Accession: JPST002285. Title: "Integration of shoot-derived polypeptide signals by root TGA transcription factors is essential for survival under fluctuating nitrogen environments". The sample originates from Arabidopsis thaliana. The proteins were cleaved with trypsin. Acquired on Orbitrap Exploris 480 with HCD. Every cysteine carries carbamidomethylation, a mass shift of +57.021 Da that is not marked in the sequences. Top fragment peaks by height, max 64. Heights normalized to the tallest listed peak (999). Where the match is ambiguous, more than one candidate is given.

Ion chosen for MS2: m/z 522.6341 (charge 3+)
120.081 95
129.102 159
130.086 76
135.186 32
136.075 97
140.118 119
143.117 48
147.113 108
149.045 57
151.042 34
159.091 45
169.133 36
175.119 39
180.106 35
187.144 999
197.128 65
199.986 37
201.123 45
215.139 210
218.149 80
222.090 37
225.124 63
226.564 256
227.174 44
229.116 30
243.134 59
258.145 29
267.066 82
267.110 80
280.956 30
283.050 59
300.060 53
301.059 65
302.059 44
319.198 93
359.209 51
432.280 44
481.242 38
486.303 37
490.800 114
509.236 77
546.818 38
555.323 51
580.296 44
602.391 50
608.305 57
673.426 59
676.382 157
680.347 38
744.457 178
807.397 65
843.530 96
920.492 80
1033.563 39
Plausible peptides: {"TLLEEHVAAGILTAK": 0.99}
Calculated monoisotopic mass: 1564.8825 Da
Cleavages seen: 11 of 14
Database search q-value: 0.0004
Order not shown by the fragments: T1-L2, L3-E4, G10-I11
Identified fragments:
- 129.102: y1-H2O
- 130.086: y1-NH3
- 147.113: y1
- 187.144: a2
- 197.128: b2-H2O
- 201.123: y2-NH3
- 215.139: b2
- 218.149: y2
- 225.124: LE-H2O internal
- 227.174: LL internal
- 243.134: LE internal
- 267.110: EH internal
- 319.198: y3
- 432.280: y4
- 490.800: y10(2+)
- 509.236: LEEH internal
- 555.323: y11(2+)
- 602.391: y6
- 673.426: y7
- 676.382: y13(2+)
- 744.457: y8
- 843.530: y9